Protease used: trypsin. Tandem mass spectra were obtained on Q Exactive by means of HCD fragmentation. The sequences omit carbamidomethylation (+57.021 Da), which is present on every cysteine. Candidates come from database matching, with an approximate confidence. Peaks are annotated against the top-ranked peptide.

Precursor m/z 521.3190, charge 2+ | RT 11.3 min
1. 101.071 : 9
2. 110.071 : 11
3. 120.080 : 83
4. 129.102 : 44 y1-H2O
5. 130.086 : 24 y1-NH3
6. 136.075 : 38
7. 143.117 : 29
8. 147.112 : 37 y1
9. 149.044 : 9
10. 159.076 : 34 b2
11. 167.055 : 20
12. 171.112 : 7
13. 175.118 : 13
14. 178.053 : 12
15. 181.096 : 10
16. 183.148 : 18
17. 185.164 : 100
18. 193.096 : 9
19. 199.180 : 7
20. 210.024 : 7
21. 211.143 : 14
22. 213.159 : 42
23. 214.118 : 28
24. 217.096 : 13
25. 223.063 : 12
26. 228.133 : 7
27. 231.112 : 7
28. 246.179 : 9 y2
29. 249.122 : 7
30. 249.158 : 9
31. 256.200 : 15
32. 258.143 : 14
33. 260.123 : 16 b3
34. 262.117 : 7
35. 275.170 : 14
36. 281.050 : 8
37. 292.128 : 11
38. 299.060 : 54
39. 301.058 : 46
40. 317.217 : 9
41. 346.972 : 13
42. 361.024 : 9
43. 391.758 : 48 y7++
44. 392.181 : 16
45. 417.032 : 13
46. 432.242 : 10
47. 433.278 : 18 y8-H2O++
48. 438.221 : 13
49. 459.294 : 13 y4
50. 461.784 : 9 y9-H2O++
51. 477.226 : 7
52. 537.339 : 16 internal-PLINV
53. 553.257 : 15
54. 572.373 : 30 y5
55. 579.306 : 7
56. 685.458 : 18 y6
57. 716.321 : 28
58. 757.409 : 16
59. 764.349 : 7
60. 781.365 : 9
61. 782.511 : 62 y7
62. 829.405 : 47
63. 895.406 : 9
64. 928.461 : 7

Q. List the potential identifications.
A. TGTPLINVVK
Certainty: high
Other candidates: none